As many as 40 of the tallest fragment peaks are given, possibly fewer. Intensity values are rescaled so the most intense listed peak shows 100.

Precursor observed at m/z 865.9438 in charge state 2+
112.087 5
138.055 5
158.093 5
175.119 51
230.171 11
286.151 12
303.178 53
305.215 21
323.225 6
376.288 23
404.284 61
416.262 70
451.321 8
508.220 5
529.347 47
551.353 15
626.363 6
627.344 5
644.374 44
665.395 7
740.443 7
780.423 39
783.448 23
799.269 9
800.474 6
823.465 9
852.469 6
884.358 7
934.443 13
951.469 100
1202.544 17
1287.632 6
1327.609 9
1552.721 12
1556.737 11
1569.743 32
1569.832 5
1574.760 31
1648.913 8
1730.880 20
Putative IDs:
1. (tmtpro)-VFNDC(triox)RDIIQR (probable)
Elemental formula: C66[13C]7H120N20[15N]2O24S | Matched intensity: 78% | Bond coverage: 10 of 10 | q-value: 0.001 | Precursor neutral mass: 1729.873 Da | Residues the ladder does not order: none
Fragment annotation:
951.469  y7
416.262  y3
404.284  b1
303.178  y2
175.119  y1
529.347  y4
644.374  y5
780.423  b4
376.288  a1
783.448  y6-NH3
305.215  intact tag
1730.880  precursor
1202.544  b7
551.353  b2
934.443  y7-NH3
286.151  y2-NH3
1327.609  y10
665.395  b3
800.474  y6
626.363  y5-H2O
627.344  y5-NH3
158.093  y1-NH3
112.087  imm. R-NH3

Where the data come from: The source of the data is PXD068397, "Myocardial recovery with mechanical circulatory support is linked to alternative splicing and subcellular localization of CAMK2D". Sample source (organism): Homo sapiens. The protein sample was treated with trypsin for digestion. Instrument for these spectra: Q Exactive HF-X. Fragments with a clear isotope pattern were recalculated as singly charged ions.